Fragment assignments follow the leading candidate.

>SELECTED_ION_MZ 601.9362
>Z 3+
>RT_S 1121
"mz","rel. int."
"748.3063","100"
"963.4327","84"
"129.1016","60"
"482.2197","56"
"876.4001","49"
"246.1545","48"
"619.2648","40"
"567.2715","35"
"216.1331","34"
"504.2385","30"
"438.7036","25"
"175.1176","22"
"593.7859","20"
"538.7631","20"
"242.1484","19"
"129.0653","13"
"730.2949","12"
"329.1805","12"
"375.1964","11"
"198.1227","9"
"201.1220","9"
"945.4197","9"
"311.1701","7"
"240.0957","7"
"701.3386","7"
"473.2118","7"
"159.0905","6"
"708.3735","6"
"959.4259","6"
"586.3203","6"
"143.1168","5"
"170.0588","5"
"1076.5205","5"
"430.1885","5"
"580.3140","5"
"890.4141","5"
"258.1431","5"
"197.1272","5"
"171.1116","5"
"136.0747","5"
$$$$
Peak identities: y_1-18 129.1016, Imm-Y 136.0747, b_2-17 240.0957, y_4 580.3140, y_5 708.3735
Proposed sequence: QQFTDEEAM[Oxidation]QNYRK
Est. probability: 0.60
Competing matches: none
Precursor neutral mass: 1802.787 Da

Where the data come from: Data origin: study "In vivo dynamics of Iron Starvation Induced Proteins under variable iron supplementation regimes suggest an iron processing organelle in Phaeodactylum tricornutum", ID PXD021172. The sample was prepared from Phaeodactylum tricornutum. Sample conditions: material: cells. Digestion: trypsin. Instrument for these spectra: Q Exactive Plus.